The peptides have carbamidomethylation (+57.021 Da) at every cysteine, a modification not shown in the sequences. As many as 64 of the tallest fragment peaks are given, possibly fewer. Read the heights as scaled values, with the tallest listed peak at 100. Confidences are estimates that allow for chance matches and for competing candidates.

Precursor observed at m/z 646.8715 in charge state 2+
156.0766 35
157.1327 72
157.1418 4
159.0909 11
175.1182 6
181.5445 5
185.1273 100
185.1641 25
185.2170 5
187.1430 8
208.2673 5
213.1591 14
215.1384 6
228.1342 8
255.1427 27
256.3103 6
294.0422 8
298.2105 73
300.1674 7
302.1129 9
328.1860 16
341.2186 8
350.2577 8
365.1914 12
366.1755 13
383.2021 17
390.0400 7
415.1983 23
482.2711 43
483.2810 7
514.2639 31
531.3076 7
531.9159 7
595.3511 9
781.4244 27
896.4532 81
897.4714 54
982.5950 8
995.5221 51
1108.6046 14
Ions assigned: 156.0766 (y1), 157.1327 (a2), 159.0909 (imm W), 185.1273 (b2), 185.1641 (internal LV-CO), 213.1591 (internal LV), 228.1342 (internal VQ), 255.1427 (y2), 298.2105 (b3), 300.1674 (internal WL), 302.1129 (internal DW), 328.1860 (internal LVD), 365.1914 (y3-H2O), 366.1755 (y3-NH3), 383.2021 (y3), 482.2711 (y4), 514.2639 (internal LVDW), 595.3511 (y5), 781.4244 (y6), 896.4532 (y7), 995.5221 (y8), 1108.6046 (y9)
Peptide call: AILVDWLVQVH
Conf.: 99%
Close rivals: none close
Mods: none
Molecular formula: C62H97N15O15
Matched intensity: 79%
Measured neutral mass: 1291.728 Da
Residues the ladder does not order: A1-I2

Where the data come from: Derived from Homo sapiens. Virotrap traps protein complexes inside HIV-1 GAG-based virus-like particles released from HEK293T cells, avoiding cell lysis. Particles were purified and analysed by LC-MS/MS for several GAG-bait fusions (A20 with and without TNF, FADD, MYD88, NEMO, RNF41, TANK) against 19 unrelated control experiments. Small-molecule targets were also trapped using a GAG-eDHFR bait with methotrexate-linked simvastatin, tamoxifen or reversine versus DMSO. Sample conditions: strain: HEK293T; material: virus-like particles; genotype: GAG-TANK bait. Precursors were fragmented using HCD.